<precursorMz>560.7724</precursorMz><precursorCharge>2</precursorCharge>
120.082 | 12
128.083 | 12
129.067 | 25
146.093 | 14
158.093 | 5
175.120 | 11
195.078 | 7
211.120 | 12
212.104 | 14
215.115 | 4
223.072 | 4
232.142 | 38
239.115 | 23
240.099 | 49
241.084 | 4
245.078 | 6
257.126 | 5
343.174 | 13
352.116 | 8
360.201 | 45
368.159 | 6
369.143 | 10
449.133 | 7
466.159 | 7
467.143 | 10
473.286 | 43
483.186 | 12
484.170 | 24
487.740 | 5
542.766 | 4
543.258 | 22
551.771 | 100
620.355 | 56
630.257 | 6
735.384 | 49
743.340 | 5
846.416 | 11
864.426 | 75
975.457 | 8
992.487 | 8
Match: QQEDFLQGR (prob. 0.99)
Modifications: none
Cleavages seen: 8 of 8
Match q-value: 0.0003
From protein: Protein purity of essence (LOC113494523, A0A7E5VK81)
Cleavage: one end was not made by the enzyme
Order not shown by the fragments: none
Ions assigned: {"imm(F)": 120.08, "y1-NH3": 158.09, "y1": 175.12, "y2-NH3": 215.12, "y2": 232.14, "b2-H2O": 239.12, "b2-NH3": 240.10, "internal ED": 245.08, "b2": 257.13, "y3-NH3": 343.17, "y3": 360.20, "b3-H2O": 368.16, "b3-NH3": 369.14, "y4": 473.29, "b4-H2O": 483.19, "b4-NH3": 484.17, "y8-H2O 2+": 487.74, "parent-H2O 2+": 551.77, "y5": 620.36, "b5-H2O": 630.26, "y6": 735.38, "b6-H2O": 743.34, "y7-H2O": 846.42, "y7": 864.43, "y8-NH3": 975.46, "y8": 992.49}

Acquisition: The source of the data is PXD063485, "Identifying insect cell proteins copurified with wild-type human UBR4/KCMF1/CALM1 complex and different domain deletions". Taxonomy: Trichoplusia ni. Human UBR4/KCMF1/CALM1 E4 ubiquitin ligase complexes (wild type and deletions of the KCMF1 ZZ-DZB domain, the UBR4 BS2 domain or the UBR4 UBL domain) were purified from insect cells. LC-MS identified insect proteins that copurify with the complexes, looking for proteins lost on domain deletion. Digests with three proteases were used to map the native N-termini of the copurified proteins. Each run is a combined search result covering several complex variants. Experimental condition: strain: High Five cells; material: purified recombinant human UBR4/KCMF1/CALM1 complex with copurified insect proteins; extract: HisTrap affinity and size-exclusion purification. The proteins underwent trypsin digestion. Acquired on Orbitrap Exploris 480 with HCD.